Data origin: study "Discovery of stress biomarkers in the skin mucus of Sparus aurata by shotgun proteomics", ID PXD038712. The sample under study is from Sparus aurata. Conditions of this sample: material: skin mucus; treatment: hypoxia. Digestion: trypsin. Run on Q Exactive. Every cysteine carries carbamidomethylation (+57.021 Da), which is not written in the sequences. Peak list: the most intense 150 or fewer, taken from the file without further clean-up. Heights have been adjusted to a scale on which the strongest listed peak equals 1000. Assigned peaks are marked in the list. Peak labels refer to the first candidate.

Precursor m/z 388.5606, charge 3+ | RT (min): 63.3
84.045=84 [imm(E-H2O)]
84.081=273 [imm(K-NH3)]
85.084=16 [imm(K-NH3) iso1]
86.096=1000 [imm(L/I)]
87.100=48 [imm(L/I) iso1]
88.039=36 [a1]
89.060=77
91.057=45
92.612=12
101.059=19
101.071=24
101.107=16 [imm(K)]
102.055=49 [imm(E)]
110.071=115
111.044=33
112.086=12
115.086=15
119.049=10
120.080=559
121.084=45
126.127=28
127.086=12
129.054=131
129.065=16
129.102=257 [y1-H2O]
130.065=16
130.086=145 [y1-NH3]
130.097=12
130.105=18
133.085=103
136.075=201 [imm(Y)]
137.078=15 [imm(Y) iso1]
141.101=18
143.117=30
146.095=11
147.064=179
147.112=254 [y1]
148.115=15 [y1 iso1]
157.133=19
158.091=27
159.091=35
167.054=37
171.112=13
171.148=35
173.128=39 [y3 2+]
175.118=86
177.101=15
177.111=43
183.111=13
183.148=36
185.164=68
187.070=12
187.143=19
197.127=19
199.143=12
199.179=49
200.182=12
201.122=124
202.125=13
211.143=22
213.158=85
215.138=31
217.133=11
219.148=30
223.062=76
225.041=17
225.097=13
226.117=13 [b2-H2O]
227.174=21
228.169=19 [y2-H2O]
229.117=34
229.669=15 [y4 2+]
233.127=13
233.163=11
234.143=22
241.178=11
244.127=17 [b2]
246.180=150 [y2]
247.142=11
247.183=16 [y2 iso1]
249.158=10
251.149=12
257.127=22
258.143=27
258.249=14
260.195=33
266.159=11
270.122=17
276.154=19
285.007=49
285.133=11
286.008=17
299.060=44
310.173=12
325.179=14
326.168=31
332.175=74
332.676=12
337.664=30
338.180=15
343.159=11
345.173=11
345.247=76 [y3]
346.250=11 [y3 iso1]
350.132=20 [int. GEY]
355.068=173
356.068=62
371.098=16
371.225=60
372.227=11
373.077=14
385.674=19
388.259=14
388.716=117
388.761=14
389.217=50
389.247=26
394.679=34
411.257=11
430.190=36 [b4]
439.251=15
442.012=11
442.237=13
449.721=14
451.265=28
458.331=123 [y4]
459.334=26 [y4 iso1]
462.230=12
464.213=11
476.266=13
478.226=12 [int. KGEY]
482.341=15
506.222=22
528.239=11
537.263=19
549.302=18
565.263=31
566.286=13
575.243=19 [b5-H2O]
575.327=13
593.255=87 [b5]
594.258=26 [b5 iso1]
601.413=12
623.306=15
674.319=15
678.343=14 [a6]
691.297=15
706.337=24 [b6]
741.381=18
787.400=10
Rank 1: DKGEYILVVK (0.99)
Formula: C54H90N12O16 | Calculated monoisotopic mass: 1162.6598 Da | Share of listed intensity explained: 43% | Cleavages seen: 7 of 9 | Source protein: Filamin A (flna, A0A671TIY6) | Location: 2573-2582 | Measured neutral mass: 1162.660 Da | Residues the ladder does not order: D1-K2, G3-E4